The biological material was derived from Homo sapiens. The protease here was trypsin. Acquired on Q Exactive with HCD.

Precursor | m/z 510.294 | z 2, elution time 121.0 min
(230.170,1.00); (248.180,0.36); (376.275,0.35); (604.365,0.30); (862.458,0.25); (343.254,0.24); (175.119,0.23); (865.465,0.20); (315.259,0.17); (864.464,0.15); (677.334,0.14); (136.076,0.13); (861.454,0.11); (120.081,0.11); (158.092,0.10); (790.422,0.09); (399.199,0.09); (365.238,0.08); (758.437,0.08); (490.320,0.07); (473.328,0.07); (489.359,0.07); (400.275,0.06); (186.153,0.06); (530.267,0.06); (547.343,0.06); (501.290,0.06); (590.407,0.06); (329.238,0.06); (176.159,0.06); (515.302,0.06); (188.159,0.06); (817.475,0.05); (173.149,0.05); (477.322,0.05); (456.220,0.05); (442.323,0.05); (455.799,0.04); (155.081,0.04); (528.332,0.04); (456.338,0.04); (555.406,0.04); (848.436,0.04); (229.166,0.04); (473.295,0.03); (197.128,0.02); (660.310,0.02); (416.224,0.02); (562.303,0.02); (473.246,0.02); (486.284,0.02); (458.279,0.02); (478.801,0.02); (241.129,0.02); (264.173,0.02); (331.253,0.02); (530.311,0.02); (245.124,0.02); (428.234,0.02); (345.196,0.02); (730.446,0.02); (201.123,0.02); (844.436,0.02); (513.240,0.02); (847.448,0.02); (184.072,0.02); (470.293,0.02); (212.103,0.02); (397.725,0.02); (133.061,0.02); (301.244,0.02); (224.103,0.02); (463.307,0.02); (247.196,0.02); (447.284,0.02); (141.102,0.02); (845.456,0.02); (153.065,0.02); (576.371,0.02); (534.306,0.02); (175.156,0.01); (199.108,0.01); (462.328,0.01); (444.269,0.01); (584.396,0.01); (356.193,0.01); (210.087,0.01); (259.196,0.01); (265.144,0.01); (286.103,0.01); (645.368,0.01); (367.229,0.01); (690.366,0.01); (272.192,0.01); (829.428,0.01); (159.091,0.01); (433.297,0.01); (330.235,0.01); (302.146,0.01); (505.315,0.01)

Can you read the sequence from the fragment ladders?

Converting the precursor at m/z 510.294 (2+) to neutral mass gives 1018.573 Da.

y series read C-terminus first; origin at water plus a proton (19.018):
y1 175.119: +156.101 = R
y? 416.224: +241.105 = a gap, left open
y? 473.246: +57.022 = G
y? 530.267: +57.021 = G
y? 677.334: +147.067 = F
The whole peptide (MH+) lies 342.25 above the last y ion, matching L/I with the terminal +229.16

From a start of one proton (1.007), the b ions read from the N-terminal end:
b1 343.254: +342.247 = L/I with the terminal +229.16
b2 490.320: +147.066 = F
b3 547.343: +57.023 = G
b4 604.365: +57.022 = G
b6 758.437: +154.072 = a gap (could be G + P, in either order)
Gap from the last b ion to MH+ - H2O: 243.13 = a gap (could be R + S, in either order)

The complement of y 175.119 lies 87.03 from b 758.437: S

Result: [+229.1629]-LFGG[154.072 Da]SR, incomplete where a mass is shown. L = Leu or Ile.

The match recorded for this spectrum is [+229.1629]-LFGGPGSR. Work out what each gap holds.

154.072 Da is PG, whose residues add up to 154.074.
Peptide mass: 1018.576 Da (calculated).

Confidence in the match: 0.99
Interpreted peaks: 175.119 y1; 416.224 y4; 473.246 y5; 530.267 y6; 677.334 y7; 343.254 b1; 490.320 b2; 547.343 b3; 604.365 b4; 758.437 b6; 158.092 y1-NH3; 245.124 y2-NH3; 302.146 y3-NH3; 399.199 y4-NH3; 456.220 y5-NH3; 513.240 y6-NH3; 660.310 y7-NH3; 315.259 a1; 462.328 a2; 576.371 a4; 730.446 a6; 501.290 precursor-H2O^2; 212.103 int(GGP); 120.081 imm(F); 230.170 whole tag